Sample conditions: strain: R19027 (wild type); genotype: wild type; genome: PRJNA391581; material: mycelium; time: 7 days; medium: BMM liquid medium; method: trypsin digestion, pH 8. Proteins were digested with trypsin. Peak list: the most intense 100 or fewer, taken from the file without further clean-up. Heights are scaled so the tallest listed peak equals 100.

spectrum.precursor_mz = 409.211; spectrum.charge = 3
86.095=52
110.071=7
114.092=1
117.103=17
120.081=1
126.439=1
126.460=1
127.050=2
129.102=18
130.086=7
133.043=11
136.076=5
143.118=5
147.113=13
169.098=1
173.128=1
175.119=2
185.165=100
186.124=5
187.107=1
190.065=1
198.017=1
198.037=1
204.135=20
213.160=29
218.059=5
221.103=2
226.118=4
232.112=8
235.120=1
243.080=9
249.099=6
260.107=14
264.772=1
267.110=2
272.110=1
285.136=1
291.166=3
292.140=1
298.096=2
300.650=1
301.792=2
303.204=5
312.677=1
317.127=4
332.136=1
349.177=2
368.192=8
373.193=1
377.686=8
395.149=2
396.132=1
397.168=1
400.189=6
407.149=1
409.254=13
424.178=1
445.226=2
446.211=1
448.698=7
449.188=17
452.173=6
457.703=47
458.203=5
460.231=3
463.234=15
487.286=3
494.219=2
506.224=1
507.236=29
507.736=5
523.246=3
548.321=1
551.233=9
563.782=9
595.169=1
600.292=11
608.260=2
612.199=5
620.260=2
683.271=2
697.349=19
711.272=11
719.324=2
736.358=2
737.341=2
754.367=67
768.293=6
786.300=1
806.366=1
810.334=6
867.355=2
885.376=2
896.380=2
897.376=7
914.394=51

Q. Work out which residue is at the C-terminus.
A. K (lysine).

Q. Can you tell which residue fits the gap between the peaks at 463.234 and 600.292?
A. That is a gap of 137.058, so it matches histidine (H) (residue mass 137.059).

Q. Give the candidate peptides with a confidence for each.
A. VLVC[Carbamidomethyl]GPHC[Carbamidomethyl]VGK, 0.99

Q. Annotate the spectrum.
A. 86.10 immonium L/I, 110.07 immonium H, 129.10 y1-18, 130.09 y1-17, 133.04 immonium C(cam), 147.11 y1, 185.17 a2, 186.12 y2-18, 187.11 y2-17, 190.07 C[Carbamidomethyl]G-28 internal, 204.14 y2, 213.16 b2, 218.06 C[Carbamidomethyl]G internal, 232.11 VC[Carbamidomethyl]-28 internal, 235.12 PH internal, 260.11 VC[Carbamidomethyl] internal, 292.14 y5-17^2, 298.10 HC[Carbamidomethyl] internal, 300.65 y5^2, 303.20 y3, 317.13 VC[Carbamidomethyl]G internal, 349.18 y6^2, 373.19 b7-18^2, 377.69 y7^2, 395.15 PHC[Carbamidomethyl] internal, 397.17 HC[Carbamidomethyl]V internal, 445.23 y4-18, 446.21 y4-17, 449.19 y8-17^2, 452.17 C[Carbamidomethyl]GPH internal, 457.70 y8^2, 458.20 y8^2 isotope, 463.23 y4, 494.22 PHC[Carbamidomethyl]V internal, 507.24 y9^2, 507.74 y9^2 isotope, 563.78 y10^2, 600.29 y5, 697.35 y6, 737.34 y7-17, 754.37 y7, 897.38 y8-17, 914.39 y8

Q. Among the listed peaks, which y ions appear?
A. y1, y2, y3, y4, y5, y6, y7, y8, y9 and y10.

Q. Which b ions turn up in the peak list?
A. b2.